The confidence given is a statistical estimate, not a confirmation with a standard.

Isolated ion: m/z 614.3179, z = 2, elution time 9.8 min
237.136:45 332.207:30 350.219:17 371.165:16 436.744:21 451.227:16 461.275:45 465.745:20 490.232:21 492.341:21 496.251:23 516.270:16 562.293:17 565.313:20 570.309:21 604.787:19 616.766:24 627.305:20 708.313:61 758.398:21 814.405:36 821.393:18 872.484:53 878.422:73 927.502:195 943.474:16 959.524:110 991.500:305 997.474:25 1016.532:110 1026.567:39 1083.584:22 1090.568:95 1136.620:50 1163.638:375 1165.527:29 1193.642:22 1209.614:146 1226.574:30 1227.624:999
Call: HVIGLQM(ox)GSNR - secure, 99%
Formula: C50H86N18O16S
Calculated mass: 1226.6190 Da
Error: +1.8 ppm
Share of listed intensity explained: 59%
Cleavages seen: 5 of 10
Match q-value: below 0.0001
Protein's organism: Homo sapiens
Precursor neutral mass: 1226.621 Da
Fragment ions: [(708.313, "y6"), (821.393, "y7"), (878.422, "y8"), (991.500, "y9"), (496.251, "y9^2"), (1090.568, "y10"), (237.136, "b2"), (350.219, "b3"), (927.502, "y9-CH4SO"), (1026.567, "y10-CH4SO"), (332.207, "b3-H2O"), (1227.624, "parent")]

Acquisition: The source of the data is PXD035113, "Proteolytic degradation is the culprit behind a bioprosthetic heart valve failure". The sample comes from Homo sapiens. Peptides were produced with trypsin as the protease. Acquisition was done on maXis.